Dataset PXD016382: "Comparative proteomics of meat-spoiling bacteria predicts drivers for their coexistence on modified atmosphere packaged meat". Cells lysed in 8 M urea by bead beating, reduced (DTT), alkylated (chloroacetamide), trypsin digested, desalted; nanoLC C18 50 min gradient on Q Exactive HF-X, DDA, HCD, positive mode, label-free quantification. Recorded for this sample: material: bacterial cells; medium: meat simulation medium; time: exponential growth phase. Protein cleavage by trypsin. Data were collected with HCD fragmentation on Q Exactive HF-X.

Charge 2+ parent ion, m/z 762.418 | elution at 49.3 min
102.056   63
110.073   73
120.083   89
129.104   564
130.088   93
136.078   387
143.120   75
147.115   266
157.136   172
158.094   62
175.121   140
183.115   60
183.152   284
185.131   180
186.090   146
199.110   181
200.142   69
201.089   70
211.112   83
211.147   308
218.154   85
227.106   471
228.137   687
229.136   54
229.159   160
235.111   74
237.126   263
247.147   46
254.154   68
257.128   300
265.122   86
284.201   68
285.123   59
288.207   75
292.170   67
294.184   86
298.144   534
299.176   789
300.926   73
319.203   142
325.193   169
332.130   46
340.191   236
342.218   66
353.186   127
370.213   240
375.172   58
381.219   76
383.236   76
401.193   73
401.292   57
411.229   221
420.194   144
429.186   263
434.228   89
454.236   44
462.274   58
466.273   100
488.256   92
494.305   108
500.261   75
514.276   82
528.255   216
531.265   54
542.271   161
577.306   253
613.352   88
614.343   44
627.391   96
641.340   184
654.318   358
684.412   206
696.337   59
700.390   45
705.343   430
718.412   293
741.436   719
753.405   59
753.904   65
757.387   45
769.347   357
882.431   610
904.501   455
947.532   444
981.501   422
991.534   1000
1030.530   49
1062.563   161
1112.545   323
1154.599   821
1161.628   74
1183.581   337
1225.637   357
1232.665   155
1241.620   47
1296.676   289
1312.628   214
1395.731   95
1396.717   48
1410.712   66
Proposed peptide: KYAVDPQLDISFK (confidence 0.90)
Formula: C71H110N16O21 | Matched intensity: 16% | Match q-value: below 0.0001 | Source protein: Alanine--tRNA ligase (alaS, A0AAW8RDL1) | Protein positions: 266-278 | Organism: Carnobacterium divergens | Precursor neutral mass: 1522.821 Da | Residues whose order the peaks leave open: P6-D9
Identified fragments: y1-H2O 129.104, y8 947.532, imm. Y 136.078, y1 147.115, b5 577.306, y9 1062.563, y11 1232.665, y4 494.305, y12 1395.731, y1-NH3 130.088, imm. F 120.083, y2 294.184, y3 381.219, y10 1161.628, b2 292.170, precursor-NH3^2+ 753.904, precursor-H2O^2+ 753.405, b4 462.274, b9 1030.530
Likely also present: LPEAMVIDGYDTAK (2+, m/z 761.89): b2 211.147, y2 218.154, y3 319.203, b3 340.191, b4 411.229, y4 434.228, b5 542.271, b6 641.340, y6 654.318, y7 769.347, y8 882.431, y9 981.501, y10 1112.545, y11 1183.581, y12 1312.628